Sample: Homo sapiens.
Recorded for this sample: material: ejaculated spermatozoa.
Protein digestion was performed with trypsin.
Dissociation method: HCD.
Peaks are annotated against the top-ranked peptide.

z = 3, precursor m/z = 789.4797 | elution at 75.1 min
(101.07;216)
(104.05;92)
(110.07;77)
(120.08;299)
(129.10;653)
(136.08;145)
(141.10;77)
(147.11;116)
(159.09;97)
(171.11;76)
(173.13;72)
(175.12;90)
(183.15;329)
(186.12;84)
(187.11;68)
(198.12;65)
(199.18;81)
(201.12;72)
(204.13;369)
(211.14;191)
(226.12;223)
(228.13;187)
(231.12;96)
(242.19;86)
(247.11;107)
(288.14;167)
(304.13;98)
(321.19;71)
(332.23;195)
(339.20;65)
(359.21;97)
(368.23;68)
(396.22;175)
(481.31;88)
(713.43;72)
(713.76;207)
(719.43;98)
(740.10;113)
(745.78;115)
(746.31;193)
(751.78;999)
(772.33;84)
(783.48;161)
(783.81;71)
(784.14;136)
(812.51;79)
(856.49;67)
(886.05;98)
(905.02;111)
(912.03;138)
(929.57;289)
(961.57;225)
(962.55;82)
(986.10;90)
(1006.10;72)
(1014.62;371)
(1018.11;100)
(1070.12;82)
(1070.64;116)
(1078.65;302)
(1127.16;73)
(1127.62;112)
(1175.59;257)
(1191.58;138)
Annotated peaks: 147.11 y1 | 204.13 y2 | 332.23 y3 | 812.51 y14^2+ | 886.05 y15^2+ | 929.57 y16^2+ | 986.10 y17^2+ | 1014.62 y18^2+ | 1078.65 y19^2+ | 719.43 y19^3+ | 751.78 y20^3+ | 211.14 b2 | 339.20 b3 | 396.22 b4 | 912.03 b16^2+ | 961.57 b17^2+ | 1018.11 b18^2+ | 129.10 y1-H2O | 186.12 y2-H2O | 187.11 y2-NH3 | 1006.10 y18-NH3^2+ | 321.19 b3-H2O | 183.15 a2 | 368.23 a4 | 783.48 parent-H2O^3+ | 783.81 parent-NH3^3+ | 171.11 int GL | 173.13 int LS-CO | 198.12 int PQ-CO | 201.12 int LS | 226.12 int PQ | 242.19 int LK | 101.07 Q immonium | 120.08 F immonium | 784.14 parent-NH3^3+ M+1
Interpretation: LPQGLSFAKRLQQLIEVLKGK
Assignment confidence: 0.99
PTMs: none
Calculated mass: 2365.4209 Da
Intensity explained: 67%
Bonds covered: 12 of 20
From protein: Acrosin (ACR, P10323)